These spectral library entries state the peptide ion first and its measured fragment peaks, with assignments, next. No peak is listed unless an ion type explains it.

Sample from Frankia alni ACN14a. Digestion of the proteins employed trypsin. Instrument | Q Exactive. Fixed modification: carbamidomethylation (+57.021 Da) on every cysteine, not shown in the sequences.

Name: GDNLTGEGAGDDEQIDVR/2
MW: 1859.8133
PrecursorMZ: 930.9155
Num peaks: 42
173.056 6 b2
175.119 22 y1
200.140 7 int. NL-CO
215.139 4 int. LT
228.134 7 int. NL
230.077 3 int. DN
259.104 5 a3
269.088 6 b3-H2O
274.187 94 y2
287.099 42 b3
329.181 4 int. NLT
372.188 19 y3-NH3
389.214 24 y3
400.184 12 b4
473.233 5 a5
483.219 5 b5-H2O
484.205 14 b5-NH3
501.230 14 b5
502.300 9 y4
540.240 3 b6-H2O
541.227 4 b6-NH3
558.249 3 b6
630.357 13 y5
669.281 7 b7-H2O
670.268 8 b7-NH3
687.296 7 b7
722.317 3 y14-H2O++
759.400 22 y6
797.339 4 b9-H2O
798.323 4 b9-NH3
815.352 3 b9
874.427 27 y7
921.907 5 precursor-H2O++
989.451 11 y8
1046.475 72 y9
1117.514 26 y10
1174.534 100 y11
1285.573 6 y12-H2O
1303.574 18 y12
1360.599 86 y13
1443.630 5 y14-H2O
1461.648 60 y14
Confidence: firm

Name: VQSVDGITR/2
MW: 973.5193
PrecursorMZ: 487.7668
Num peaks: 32
72.082 91 Imm-V
74.061 2 Imm-T
84.045 2 Imm-Q-NH3
86.097 5 Imm-L/I
101.071 4 Imm-Q
159.112 1 int. SV-CO
175.119 13 y1
187.108 12 int. SV
198.088 2 int. QS-H2O
200.140 5 a2
211.108 26 b2-NH3
215.138 2 int. IT
216.098 1 int. QS
228.134 38 b2
259.140 5 y2-NH3
272.124 7 int. VDG
276.167 7 y2
297.156 7 b3-H2O
315.168 6 b3
359.156 2 int. SVDG
389.251 2 y3
396.224 1 b4-H2O
429.228 22 y8-H2O++
446.273 42 y4
561.300 24 y5
660.367 13 y6
729.392 4 y7-H2O
730.375 2 y7-NH3
747.400 100 y7
857.453 1 y8-H2O
858.432 10 y8-NH3
875.460 4 y8
Confidence: firm